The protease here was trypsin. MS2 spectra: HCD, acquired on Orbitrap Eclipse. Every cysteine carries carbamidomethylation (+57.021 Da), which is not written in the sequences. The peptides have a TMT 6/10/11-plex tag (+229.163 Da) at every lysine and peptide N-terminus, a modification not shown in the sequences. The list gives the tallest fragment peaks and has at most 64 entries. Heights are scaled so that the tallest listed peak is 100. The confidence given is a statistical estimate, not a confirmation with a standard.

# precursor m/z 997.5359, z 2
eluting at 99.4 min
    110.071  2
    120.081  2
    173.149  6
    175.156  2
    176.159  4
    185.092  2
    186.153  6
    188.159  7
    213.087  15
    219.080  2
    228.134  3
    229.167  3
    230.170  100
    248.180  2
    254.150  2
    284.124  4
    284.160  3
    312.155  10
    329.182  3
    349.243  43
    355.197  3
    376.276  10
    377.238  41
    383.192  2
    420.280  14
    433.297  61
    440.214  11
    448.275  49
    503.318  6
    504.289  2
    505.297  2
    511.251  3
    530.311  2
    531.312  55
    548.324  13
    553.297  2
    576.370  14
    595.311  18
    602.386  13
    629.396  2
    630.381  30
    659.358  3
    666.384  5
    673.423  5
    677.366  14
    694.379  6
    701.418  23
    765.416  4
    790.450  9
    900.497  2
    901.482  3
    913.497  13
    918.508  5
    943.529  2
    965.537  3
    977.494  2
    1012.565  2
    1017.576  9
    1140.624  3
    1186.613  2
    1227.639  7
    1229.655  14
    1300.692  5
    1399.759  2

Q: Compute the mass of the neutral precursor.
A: 1993.057 Da; that is (m/z − 1.00728) times 2.

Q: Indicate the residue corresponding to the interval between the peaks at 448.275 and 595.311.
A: The step is 147.036; methionine (M) with oxidation has residue mass 147.035 and matches it.

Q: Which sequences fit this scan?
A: {"FAM[Oxidation]VAPDVQIEDGK": 0.99}

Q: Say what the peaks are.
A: Imm-F (120.081) | int PD-CO (185.092) | int PD (213.087) | int AM[Oxidation] (219.080) | int VQ (228.134) | whole tag (230.170) | int APD (284.124) | int PDV (312.155) | a1 (349.243) | y1 (376.276) | b1 (377.238) | int VAPD (383.192) | a2 (420.280) | y2 (433.297) | int PDVQ (440.214) | b2 (448.275) | y3-H2O (530.311) | b3-CH4SO (531.312) | y3 (548.324) | int PDVQI (553.297) | b3 (595.311) | b4-CH4SO (630.381) | y4-H2O (659.358) | a4 (666.384) | y4 (677.366) | b4 (694.379) | b5-CH4SO (701.418) | b5 (765.416) | y5 (790.450) | y6-H2O (900.497) | y6-NH3 (901.482) | b7-CH4SO (913.497) | y6 (918.508) | p-CH4SO++ (965.537) | b7 (977.494) | b8-CH4SO (1012.565) | y7 (1017.576) | b9-CH4SO (1140.624) | b9-H2O (1186.613) | y9 (1229.655) | y10 (1300.692) | y11 (1399.759)

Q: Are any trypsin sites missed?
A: Count: 0.